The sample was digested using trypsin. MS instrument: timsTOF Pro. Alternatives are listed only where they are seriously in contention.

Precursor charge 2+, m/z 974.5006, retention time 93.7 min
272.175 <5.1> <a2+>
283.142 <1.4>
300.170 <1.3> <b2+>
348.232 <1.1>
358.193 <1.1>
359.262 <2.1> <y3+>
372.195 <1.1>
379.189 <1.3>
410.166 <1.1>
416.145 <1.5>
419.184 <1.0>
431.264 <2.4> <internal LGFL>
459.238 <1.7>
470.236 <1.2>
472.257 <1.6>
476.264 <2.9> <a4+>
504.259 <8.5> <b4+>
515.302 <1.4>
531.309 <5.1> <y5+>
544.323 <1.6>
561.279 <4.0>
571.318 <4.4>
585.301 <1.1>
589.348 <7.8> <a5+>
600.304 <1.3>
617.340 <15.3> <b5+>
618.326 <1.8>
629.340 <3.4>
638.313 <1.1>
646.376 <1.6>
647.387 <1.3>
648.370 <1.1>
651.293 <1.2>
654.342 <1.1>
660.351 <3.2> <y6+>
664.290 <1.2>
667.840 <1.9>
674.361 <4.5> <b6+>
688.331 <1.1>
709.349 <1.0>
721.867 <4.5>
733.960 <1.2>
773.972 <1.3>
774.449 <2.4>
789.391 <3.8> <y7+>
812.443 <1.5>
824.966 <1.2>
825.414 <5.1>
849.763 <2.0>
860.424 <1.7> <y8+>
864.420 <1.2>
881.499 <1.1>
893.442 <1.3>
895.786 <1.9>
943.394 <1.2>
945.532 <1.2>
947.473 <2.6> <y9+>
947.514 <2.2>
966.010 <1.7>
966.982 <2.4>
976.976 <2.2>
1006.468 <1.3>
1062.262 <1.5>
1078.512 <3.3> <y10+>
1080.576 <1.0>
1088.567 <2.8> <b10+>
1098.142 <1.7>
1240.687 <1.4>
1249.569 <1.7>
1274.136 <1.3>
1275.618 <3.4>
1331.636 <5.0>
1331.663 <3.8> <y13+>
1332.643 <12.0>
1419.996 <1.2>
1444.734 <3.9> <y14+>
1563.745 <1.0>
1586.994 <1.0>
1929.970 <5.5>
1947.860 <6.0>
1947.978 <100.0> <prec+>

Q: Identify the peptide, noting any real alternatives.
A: {"WLGFLGPVMSAEEGDVIK": "99%"}

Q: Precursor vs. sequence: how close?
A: The theoretical value, m/z 974.4979, yields a relative error of +2.8 ppm.

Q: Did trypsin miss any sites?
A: No.

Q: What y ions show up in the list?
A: y3, y5, y6, y7, y8, y9, y10, y13 and y14.